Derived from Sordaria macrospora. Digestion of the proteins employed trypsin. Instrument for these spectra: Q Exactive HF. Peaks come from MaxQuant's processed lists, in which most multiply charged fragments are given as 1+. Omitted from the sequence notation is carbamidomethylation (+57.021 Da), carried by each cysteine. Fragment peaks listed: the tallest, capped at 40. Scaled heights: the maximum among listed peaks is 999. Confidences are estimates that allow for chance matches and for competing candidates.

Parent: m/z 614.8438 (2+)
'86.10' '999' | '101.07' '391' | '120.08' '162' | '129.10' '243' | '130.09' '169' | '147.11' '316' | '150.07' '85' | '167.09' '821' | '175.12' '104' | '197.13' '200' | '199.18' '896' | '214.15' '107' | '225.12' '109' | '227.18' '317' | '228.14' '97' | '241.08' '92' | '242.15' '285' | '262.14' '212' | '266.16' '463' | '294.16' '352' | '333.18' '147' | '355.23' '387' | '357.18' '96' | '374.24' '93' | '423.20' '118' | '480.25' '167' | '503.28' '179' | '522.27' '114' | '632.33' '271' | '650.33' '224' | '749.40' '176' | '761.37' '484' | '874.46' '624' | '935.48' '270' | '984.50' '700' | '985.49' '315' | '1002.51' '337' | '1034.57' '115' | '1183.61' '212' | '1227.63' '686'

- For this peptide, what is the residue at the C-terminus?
  Lysine (K)

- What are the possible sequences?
  ILQIEEEQVK
Posterior probability: 99%
Runners-up: nothing close

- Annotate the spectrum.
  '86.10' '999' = Imm-L/I | '101.07' '391' = Imm-Q | '120.08' '162' = ? | '129.10' '243' = y1-H2O | '130.09' '169' = y1-NH3 | '147.11' '316' = y1 | '150.07' '85' = ? | '167.09' '821' = ? | '175.12' '104' = ? | '197.13' '200' = ? | '199.18' '896' = a2 | '214.15' '107' = internal LQ-CO | '225.12' '109' = ? | '227.18' '317' = b2 | '228.14' '97' = internal QV | '241.08' '92' = ? | '242.15' '285' = internal LQ | '262.14' '212' = ? | '266.16' '463' = ? | '294.16' '352' = ? | '333.18' '147' = ? | '355.23' '387' = b3 | '357.18' '96' = internal EQV | '374.24' '93' = y3 | '423.20' '118' = ? | '480.25' '167' = ? | '503.28' '179' = y4 | '522.27' '114' = ? | '632.33' '271' = y5 | '650.33' '224' = ? | '749.40' '176' = ? | '761.37' '484' = y6 | '874.46' '624' = y7 | '935.48' '270' = ? | '984.50' '700' = y8-H2O | '985.49' '315' = y8-NH3 | '1002.51' '337' = y8 | '1034.57' '115' = ? | '1183.61' '212' = ? | '1227.63' '686' = ?

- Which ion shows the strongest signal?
  Identity of m/z 86.10: Imm-L/I - the immonium ion of leucine or isoleucine.

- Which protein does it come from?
  T-complex protein 1 subunit gamma (SMACR_02519, A0A8S8ZL63), residues 267 to 276.

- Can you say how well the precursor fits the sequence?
  Using the theoretical m/z of 614.8428, one obtains an error of +1.6 ppm.